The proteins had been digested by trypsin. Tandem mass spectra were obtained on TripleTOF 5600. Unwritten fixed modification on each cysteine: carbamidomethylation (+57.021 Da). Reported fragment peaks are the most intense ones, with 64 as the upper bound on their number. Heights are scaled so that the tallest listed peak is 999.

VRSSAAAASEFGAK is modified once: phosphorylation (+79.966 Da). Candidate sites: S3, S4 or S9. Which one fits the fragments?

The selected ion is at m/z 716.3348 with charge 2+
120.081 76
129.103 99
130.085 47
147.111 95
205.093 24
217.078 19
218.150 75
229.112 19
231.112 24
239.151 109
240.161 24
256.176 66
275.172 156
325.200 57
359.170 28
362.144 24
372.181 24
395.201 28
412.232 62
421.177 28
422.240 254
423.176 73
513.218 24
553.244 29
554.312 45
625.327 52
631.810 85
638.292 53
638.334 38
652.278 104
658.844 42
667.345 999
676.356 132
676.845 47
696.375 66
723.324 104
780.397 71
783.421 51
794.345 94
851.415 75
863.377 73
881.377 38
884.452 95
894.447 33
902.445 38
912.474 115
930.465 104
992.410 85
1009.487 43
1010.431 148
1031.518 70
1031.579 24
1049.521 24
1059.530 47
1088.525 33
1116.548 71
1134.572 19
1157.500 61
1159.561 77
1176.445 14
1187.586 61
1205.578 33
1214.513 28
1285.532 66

Supporting ion data: b3 at 423.176 and y11 at 1009.487. Fit: S3, not S4. Take b6 at 652.278, b7 at 723.324 and b8 at 794.345: this evidence fits S3 and not S9. Localized to S3: VRS(+79.97)SAAAASEFGAK.

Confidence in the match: 0.95
Alternatives: VRSS(+79.97)AAAASEFGAK 0.05
Annotated peaks (first sequence): 147.11 [y1], 218.15 [y2], 275.17 [y3], 422.24 [y4], 780.40 [y8], 851.42 [y9], 1009.49 [y11], 256.18 [b2], 423.18 [b3], 652.28 [b6], 723.32 [b7], 794.35 [b8], 881.38 [b9], 1010.43 [b10], 1157.50 [b11], 1214.51 [b12], 1285.53 [b13], 129.10 [y1-H2O], 130.09 [y1-NH3], 239.15 [b2-NH3], 325.20 [b3-H3PO4], 412.23 [b4-H3PO4], 554.31 [b6-H3PO4], 696.38 [b8-H3PO4], 783.42 [b9-H3PO4], 863.38 [b9-H2O], 992.41 [b10-H2O], 1059.53 [b11-H3PO4], 1116.55 [b12-H3PO4], 1187.59 [b13-H3PO4], 667.35 [p-H3PO4^2], 120.08 [F immonium]